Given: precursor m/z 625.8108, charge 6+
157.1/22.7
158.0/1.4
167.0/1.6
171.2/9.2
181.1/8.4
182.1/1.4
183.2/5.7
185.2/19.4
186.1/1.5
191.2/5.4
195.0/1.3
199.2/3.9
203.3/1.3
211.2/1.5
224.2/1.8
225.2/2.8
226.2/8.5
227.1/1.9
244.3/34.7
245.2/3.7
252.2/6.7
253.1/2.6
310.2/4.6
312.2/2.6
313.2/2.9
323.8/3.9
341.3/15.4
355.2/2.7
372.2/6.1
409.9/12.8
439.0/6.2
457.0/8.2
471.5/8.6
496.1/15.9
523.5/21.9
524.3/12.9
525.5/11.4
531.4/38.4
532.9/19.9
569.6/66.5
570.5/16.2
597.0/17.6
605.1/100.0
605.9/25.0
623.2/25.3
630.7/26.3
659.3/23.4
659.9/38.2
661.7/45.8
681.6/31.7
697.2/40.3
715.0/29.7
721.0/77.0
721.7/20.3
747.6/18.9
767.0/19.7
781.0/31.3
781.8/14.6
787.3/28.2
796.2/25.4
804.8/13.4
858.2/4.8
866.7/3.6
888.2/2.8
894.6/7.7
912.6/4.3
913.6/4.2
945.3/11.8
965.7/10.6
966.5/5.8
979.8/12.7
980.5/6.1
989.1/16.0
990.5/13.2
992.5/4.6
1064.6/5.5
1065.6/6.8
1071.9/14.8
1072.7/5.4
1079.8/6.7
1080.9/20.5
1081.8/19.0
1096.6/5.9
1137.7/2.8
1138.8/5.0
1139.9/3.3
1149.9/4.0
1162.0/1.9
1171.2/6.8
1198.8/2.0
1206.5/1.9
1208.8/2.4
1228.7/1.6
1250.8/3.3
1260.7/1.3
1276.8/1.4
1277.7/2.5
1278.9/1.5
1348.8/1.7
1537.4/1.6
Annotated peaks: 605.1 = y11++, 721.0 = b21+++, 569.6 = y10++, 661.7 = y12++, 697.2 = y13++, 244.3 = y2+, 681.6 = y6+, 630.7 = b18+++, 796.2 = y15++, 623.2 = prec-H2O^6, 157.1 = a2+ or b3++, 1080.9 = b21++, 532.9 = b10++, 185.2 = b2+, 496.1 = y9++, 341.3 = y6++, 990.5 = y9+, 409.9 = y7++, 945.3 = b18++, 471.5 = y4+, 226.2 = y2-H2O+, 439.0 = b8++, 372.2 = y3+, 1064.6 = b10+, 313.2 = b3+, 1137.7 = y10+, 355.2 = y3-NH3+, 1208.8 = y11+
Candidates:
1. SPQN(deam)SHSHSTPSSSVRPNSPSPTALAFGDHPIVQPK 0.80
Measured neutral mass: 3748.821 Da

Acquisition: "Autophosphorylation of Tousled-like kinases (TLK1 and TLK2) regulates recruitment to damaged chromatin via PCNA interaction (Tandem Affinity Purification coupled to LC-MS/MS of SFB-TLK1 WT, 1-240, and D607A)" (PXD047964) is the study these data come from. Source organism: Homo sapiens. Experimental condition: strain: HEK293T; material: cells; treatment: tandem affinity purification with SFB-TLK1 bait; extract: streptavidin and S-protein affinity purified complexes. The protease here was trypsin. MS instrument: Orbitrap Fusion Lumos. Fragment m/z values are accurate only to about 0.5.